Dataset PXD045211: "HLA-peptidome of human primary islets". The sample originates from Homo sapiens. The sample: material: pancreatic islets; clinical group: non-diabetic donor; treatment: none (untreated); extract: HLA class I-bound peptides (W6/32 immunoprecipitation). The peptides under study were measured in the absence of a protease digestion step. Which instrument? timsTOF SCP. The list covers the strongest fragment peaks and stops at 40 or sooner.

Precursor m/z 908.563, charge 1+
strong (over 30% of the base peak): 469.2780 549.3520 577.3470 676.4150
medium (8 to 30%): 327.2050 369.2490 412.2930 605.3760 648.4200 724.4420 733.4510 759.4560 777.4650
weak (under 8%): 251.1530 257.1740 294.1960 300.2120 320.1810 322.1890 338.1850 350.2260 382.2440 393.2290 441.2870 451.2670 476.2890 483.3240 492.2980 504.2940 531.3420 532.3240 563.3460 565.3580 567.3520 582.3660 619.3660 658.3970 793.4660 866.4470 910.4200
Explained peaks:
| m/z | ion |
|---|---|
| 469.28 | y4 |
| 582.37 | y5 +L |
| 724.44 | y7 +AA |
| 327.21 | b4 |
| 577.35 | b6 +LH |
| 676.42 | b7 +V |
| 777.47 | b8 +T |
| 451.27 | y4-H2O |
| 658.40 | b7-H2O |
| 759.46 | b8-H2O |
| 549.35 | a6 |
| 648.42 | a7 |
| 251.15 | int LH |
| 322.19 | int ALH |
| 338.19 | int HVT |
| 350.23 | int LHV |
| 369.25 | int LAAL |
| 393.23 | int AALH |
Top candidate: ALAALHVTL - confident
Mods: none
Elemental formula: C42H73N11O11
Calculated monoisotopic mass: 907.5491 Da
Backbone bonds with an ion: 6 of 8
Protein: Zinc transporter ZIP1 (SLC39A1, Q9NY26)
Protein positions: 99-107
Observed mass: 907.556 Da
Order not fixed by the main ion series: A1-L2